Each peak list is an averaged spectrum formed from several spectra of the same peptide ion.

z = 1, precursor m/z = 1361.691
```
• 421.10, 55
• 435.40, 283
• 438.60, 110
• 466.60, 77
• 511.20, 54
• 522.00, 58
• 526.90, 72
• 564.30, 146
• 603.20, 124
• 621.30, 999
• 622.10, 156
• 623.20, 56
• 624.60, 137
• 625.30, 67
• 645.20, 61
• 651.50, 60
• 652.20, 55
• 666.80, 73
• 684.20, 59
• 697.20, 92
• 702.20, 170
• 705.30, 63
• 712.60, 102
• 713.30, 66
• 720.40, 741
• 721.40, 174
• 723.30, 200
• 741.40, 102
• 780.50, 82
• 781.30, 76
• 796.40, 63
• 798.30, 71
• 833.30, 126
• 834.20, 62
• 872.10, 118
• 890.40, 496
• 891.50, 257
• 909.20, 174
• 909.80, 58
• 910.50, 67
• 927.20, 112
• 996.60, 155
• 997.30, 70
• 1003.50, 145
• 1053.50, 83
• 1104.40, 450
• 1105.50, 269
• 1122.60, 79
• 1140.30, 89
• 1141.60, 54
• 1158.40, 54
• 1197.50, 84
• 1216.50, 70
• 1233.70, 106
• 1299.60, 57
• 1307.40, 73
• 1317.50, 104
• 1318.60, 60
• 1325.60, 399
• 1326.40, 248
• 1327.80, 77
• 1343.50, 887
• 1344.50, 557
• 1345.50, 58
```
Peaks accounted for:
564.30 y6
621.30 y7 +G
720.40 y8 +V
833.30 y9 +I
890.40 y10 +G
1003.50 y11 +L
1104.40 y12 +T
1233.70 y13 +E
741.40 b8
603.20 y7-H2O
702.20 y8-H2O
723.30 b8-H2O
780.50 b9-H2O
996.60 b11-H2O
1053.50 b12-H2O
1197.50 b14-H2O
1343.50 p-H2O
721.40 y8 iso1
834.20 y9 iso1
891.50 y10 iso1
1105.50 y12 iso1
Candidate sequences: {"AGETLGIVGESGSGK": "fair", "AGETLGLVGESGSGK": "speculative"}

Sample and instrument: Sample from Escherichia coli. Fragmentation technique: CID. Fragment tolerance: 0.5 m/z.